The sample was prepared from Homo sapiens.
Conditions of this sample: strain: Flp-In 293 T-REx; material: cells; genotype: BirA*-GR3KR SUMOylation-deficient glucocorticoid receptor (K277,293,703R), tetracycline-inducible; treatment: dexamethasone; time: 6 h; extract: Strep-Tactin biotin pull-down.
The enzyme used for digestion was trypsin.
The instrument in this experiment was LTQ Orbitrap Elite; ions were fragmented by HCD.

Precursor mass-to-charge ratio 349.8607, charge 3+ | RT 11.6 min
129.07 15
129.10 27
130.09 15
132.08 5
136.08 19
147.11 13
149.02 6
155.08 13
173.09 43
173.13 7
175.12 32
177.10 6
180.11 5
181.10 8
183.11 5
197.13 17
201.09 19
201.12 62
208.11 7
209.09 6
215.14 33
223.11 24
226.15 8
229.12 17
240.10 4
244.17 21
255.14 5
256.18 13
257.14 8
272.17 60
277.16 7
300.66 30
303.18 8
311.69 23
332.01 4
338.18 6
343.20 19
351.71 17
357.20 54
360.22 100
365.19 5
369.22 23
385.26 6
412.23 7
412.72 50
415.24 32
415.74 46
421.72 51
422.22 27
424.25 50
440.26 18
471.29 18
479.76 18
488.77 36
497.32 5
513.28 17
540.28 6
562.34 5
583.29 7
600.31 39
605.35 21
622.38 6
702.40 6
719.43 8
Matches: {"AEQPPRPPR": "firm, 99%"}
Mods: none
Calculated mass: 1046.5621 Da
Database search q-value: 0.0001
Source protein: Ubinuclein-2 (UBN2, Q6ZU65)
Location: 116-124
Neutral mass: 1046.560 Da
Residues the ladder does not order: P5-R6
Assigned peaks:
129.07 15 ?
129.10 27 ?
130.09 15 ?
132.08 5 ?
136.08 19 ?
147.11 13 ?
149.02 6 ?
155.08 13 ?
173.09 43 a2+
173.13 7 ?
175.12 32 y1+
177.10 6 ?
180.11 5 ?
181.10 8 ?
183.11 5 ?
197.13 17 ?
201.09 19 b2+
201.12 62 ?
208.11 7 ?
209.09 6 ?
215.14 33 ?
223.11 24 ?
226.15 8 ?
229.12 17 ?
240.10 4 ?
244.17 21 ?
255.14 5 y2-NH3+
256.18 13 ?
257.14 8 ?
272.17 60 y2+
277.16 7 ?
300.66 30 ?
303.18 8 y5-NH3++
311.69 23 y5++
332.01 4 ?
338.18 6 ?
343.20 19 ?
351.71 17 y6-NH3++
357.20 54 ?
360.22 100 y6++
365.19 5 ?
369.22 23 y3+
385.26 6 ?
412.23 7 ?
412.72 50 ?
415.24 32 ?
415.74 46 y7-NH3++
421.72 51 ?
422.22 27 ?
424.25 50 y7++
440.26 18 ?
471.29 18 ?
479.76 18 y8-H2O++
488.77 36 y8++
497.32 5 ?
513.28 17 ?
540.28 6 ?
562.34 5 ?
583.29 7 ?
600.31 39 ?
605.35 21 y5-NH3+
622.38 6 y5+
702.40 6 y6-NH3+
719.43 8 y6+